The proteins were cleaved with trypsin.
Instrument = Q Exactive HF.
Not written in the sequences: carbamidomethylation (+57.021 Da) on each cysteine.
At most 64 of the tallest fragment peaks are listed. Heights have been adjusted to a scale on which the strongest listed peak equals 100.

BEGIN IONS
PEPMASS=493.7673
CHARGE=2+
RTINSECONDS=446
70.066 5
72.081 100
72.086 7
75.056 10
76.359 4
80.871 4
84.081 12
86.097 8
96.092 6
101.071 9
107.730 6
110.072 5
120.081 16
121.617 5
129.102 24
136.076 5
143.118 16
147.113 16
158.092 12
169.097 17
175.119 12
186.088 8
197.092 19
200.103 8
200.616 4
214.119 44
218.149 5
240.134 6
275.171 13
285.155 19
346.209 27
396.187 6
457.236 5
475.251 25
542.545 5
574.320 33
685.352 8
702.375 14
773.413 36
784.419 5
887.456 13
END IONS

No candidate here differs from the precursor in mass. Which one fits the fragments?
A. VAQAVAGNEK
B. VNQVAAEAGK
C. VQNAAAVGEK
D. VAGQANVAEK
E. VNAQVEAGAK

The answer is E.

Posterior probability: 99%
Fragment annotation:
72.081 imm V
214.119 b2
773.413 y8
574.320 y6
346.209 y4
475.251 y5
129.102 y1-H2O
285.155 b3
197.092 b2-NH3
147.113 y1
702.375 y7
887.456 y9
275.171 y3
158.092 int. NA-CO
84.081 imm K-NH3
101.071 imm Q
200.103 int. AQ
685.352 y7-NH3
186.088 int. NA
396.187 b4-NH3
457.236 y5-H2O
218.149 y2